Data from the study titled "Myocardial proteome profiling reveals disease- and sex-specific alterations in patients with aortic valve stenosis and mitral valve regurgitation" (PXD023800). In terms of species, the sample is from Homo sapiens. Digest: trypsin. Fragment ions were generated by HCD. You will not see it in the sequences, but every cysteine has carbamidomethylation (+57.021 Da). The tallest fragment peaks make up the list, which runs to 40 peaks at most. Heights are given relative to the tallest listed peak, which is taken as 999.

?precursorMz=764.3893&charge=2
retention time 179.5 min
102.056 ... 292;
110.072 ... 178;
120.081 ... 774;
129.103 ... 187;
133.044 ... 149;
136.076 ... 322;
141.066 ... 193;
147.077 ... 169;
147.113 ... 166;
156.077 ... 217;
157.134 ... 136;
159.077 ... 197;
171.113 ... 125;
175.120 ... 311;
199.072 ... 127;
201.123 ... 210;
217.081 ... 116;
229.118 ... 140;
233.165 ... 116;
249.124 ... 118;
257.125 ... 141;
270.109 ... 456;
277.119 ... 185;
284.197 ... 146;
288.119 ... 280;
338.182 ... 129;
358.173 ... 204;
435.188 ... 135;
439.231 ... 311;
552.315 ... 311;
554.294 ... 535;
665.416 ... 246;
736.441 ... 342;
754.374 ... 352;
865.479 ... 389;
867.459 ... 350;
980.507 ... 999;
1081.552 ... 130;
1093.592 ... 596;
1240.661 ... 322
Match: ASEFLDEALLTYR, probability 99%
Modifications: none
Theoretical neutral mass: 1526.7617 Da
Mass error: +1.6 ppm
Explained intensity: 67%
Measured neutral mass: 1526.764 Da
Stretches of unproven order: A1-S2, A8-L9
Matched peaks:
102.056 ... 292 "E immonium";
110.072 ... 178 "none";
120.081 ... 774 "F immonium";
129.103 ... 187 "none";
133.044 ... 149 "none";
136.076 ... 322 "Y immonium";
141.066 ... 193 "b2-18";
147.077 ... 169 "none";
147.113 ... 166 "none";
156.077 ... 217 "none";
157.134 ... 136 "none";
159.077 ... 197 "b2";
171.113 ... 125 "none";
175.120 ... 311 "y1";
199.072 ... 127 "int SE-18";
201.123 ... 210 "int LD-28";
217.081 ... 116 "int SE";
229.118 ... 140 "int LD";
233.165 ... 116 "none";
249.124 ... 118 "int EF-28";
257.125 ... 141 "none";
270.109 ... 456 "b3-18";
277.119 ... 185 "int EF";
284.197 ... 146 "none";
288.119 ... 280 "b3";
338.182 ... 129 "y2";
358.173 ... 204 "none";
435.188 ... 135 "b4";
439.231 ... 311 "y3";
552.315 ... 311 "y4";
554.294 ... 535 "none";
665.416 ... 246 "none";
736.441 ... 342 "y6";
754.374 ... 352 "none";
865.479 ... 389 "y7";
867.459 ... 350 "none";
980.507 ... 999 "y8";
1081.552 ... 130 "none";
1093.592 ... 596 "y9";
1240.661 ... 322 "y10"